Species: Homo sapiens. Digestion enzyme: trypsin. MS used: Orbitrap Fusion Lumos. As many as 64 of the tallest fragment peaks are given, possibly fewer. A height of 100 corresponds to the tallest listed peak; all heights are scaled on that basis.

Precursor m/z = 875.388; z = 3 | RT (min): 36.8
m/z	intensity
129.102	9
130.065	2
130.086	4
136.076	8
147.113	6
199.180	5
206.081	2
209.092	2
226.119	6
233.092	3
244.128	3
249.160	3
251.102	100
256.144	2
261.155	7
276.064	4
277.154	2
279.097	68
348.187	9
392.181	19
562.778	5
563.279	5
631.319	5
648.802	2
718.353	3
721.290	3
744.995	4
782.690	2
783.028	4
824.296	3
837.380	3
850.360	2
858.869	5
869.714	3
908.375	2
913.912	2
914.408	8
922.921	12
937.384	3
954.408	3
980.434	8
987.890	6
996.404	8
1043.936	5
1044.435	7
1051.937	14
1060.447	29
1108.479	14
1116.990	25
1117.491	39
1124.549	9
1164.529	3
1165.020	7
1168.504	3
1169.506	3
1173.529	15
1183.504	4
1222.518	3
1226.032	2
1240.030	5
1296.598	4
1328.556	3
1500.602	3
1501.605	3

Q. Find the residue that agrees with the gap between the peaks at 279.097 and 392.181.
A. Difference 113.084, in line with leucine or isoleucine (L/I) (residue mass 113.084).

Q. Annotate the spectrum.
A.
m/z 147.113: y1 +K
m/z 261.155: y2 +N
m/z 348.187: y3 +S
m/z 631.319: y5 +PW
m/z 718.353: y6 +S
m/z 1124.549: y9 +SYR
m/z 562.778: y9^2+
m/z 1296.598: y11 +GD
m/z 648.802: y11^2+
m/z 922.921: y15^2+
m/z 980.434: y16^2+ +D
m/z 1060.447: y17^2+ +C[Carbamidomethyl]
m/z 1116.990: y18^2+ +L
m/z 744.995: y18^3+
m/z 1173.529: y19^2+ +L
m/z 782.690: y19^3+
m/z 279.097: b2 +DY
m/z 392.181: b3 +L
m/z 1328.556: b10
m/z 1500.602: b12 +GD
m/z 129.102: y1-18
m/z 130.086: y1-17
m/z 244.128: y2-17
m/z 913.912: y15-18^2+
m/z 914.408: y15-17^2+
m/z 1051.937: y17-17^2+
m/z 1108.479: y18-17^2+
m/z 1164.529: y19-18^2+
m/z 1165.020: y19-17^2+
m/z 251.102: a2
m/z 869.714: p-17^3+
m/z 249.160: int(YL-28)
m/z 276.064: int(C[Carbamidomethyl]D)
m/z 277.154: int(YL)
m/z 136.076: immonium Y
m/z 563.279: y9^2+ M+1
m/z 783.028: y19^3+ M+1
m/z 1117.491: y18^2+ M+1
m/z 1501.605: b12 M+1

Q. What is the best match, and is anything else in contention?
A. {"DYLLC[Carbamidomethyl]DYNRDGDSYRSPWSNK": "very high, 99%"}